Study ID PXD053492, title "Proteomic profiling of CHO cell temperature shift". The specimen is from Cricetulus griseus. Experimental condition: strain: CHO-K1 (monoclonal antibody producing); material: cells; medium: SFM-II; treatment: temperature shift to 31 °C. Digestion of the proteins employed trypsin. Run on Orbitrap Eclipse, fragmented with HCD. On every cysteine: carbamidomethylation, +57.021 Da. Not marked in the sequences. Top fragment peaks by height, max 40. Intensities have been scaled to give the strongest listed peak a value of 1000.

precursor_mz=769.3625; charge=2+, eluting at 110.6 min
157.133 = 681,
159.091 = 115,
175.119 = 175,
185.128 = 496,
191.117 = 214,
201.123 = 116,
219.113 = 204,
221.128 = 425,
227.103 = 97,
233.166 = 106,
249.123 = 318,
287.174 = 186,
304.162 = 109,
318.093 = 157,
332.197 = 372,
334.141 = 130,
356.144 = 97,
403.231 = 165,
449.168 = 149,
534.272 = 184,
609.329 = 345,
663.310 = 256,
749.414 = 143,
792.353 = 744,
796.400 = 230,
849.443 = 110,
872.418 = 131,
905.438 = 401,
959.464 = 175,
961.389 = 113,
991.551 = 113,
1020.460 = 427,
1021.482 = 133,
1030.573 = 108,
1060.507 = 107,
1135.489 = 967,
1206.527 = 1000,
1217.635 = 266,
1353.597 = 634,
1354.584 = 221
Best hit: ALFADDIEEMVER (0.99)
PTMs: none
Error: -1.7 ppm
Cleavages seen: 11 of 12
Order not fixed by the main ion series: A1-L2
Marked peaks:
157.133 a2
175.119 y1
185.128 b2
191.117 int(FA-CO)
219.113 int(FA)
304.162 y2
332.197 b3
334.141 int(FAD)
403.231 b4
449.168 int(FADD)
534.272 y4
663.310 y5
792.353 y6
905.438 y7
1020.460 y8
1135.489 b10
1206.527 y10
1353.597 y11